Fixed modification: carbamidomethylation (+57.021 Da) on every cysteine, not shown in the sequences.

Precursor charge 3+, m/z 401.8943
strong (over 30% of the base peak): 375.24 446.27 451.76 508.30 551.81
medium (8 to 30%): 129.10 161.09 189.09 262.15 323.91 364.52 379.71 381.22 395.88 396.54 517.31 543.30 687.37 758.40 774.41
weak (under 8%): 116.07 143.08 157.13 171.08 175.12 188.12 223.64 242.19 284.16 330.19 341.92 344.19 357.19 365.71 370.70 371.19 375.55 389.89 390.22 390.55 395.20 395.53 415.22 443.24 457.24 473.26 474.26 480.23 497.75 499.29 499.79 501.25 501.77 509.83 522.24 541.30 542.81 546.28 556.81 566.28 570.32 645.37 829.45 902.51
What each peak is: y9^2+ = 508.30, y10^2+ = 551.81, y3 = 375.24, y4 = 446.27, y8^2+ = 451.76, b2 = 189.09, a2 = 161.09, y7 = 774.41, y2 = 262.15, y5 = 517.31, b7 = 758.40, y10-NH3^2+ = 543.30, b7^2+ = 379.71, b6 = 687.37, y9-NH3^2+ = 499.79, y10-H2O^2+ = 542.81, y6 = 645.37, y1 = 175.12, b6^2+ = 344.19, int(IK) = 242.19, int(AA) = 143.08, b7-H2O^2+ = 370.70, y4^2+ = 223.64, y8-NH3^2+ = 443.24, int(KEQA) = 457.24, b7-NH3^2+ = 371.19, b3-H2O = 284.16, y3^2+ = 188.12, b8 = 829.45, b5-H2O = 541.30, b8^2+ = 415.22, y8 = 902.51, b2-H2O = 171.08
First choice: TSIKEQAAISR - near certain, 99%
Modifications: none; Precursor mass error: -0.7 ppm; Intensity explained: 72%

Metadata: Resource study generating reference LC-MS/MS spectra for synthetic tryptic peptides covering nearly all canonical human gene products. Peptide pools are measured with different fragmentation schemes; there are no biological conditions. Sample conditions: run type: standard. Fragmentation was done with HCD. Sample: chemically synthesised peptides.